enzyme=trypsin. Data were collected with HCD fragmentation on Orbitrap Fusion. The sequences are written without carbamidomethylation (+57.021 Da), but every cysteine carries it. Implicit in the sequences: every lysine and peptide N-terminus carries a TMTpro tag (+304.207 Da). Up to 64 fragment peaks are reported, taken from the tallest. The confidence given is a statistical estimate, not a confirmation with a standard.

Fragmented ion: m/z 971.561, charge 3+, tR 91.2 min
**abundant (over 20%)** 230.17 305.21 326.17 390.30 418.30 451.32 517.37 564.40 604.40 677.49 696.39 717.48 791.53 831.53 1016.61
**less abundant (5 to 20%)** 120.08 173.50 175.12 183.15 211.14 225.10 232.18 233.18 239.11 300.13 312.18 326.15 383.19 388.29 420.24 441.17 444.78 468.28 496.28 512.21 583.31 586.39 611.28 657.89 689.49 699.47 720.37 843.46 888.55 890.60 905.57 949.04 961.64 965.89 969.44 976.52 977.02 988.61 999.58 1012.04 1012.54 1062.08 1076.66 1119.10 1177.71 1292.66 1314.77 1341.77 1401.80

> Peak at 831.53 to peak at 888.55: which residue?
They sit 57.02 apart, and that matches glycine (G) (residue mass 57.02).

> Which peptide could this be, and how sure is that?
IVSINGQPLDGLSHTDAVNLLK
Conf.: 0.99
Alternative assignments: none in contention

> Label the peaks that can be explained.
{"183.15": "internal PL-CO", "211.14": "internal PL", "225.10": "internal SH", "239.11": "internal HT", "300.13": "internal NGQ", "305.21": "intact tag", "326.15": "internal SHT", "326.17": "internal PLD", "383.19": "internal PLDG", "390.30": "a(1)", "418.30": "b(1)", "441.17": "internal SHTD", "451.32": "y(1)", "496.28": "internal PLDGL", "517.37": "b(2)", "564.40": "y(2)", "583.31": "internal PLDGLS", "586.39": "b(3)-H2O", "604.40": "b(3)", "657.89": "y(9)^2", "677.49": "y(3)", "689.49": "a(4)", "699.47": "b(4)-H2O", "717.48": "b(4)", "791.53": "y(4)", "831.53": "b(5)", "888.55": "b(6)", "890.60": "y(5)", "949.04": "y(15)^2", "961.64": "y(6)", "965.89": "precursor-NH3^3", "976.52": "b(16)^2", "977.02": "b(16)^2 13C", "988.61": "a(7)", "999.58": "b(7)-NH3", "1012.04": "b(17)^2", "1012.54": "b(17)^2 13C", "1016.61": "b(7)", "1076.66": "y(7)", "1177.71": "y(8)", "1314.77": "y(9)", "1341.77": "b(10)", "1401.80": "y(10)"}

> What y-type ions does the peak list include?
y1, y2, y3, y4, y5, y6, y7, y8, y9, y10 and y15.

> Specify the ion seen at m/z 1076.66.
Assignment for m/z 1076.66: y(7), i.e. the last 7 residues (DAVNLLK), charge 1+.

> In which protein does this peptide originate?
InaD-like protein (Patj, F1MAD2), residues 1762 to 1783.

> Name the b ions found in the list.
b1, b2, b3, b4, b5, b6, b7, b10, b16 and b17.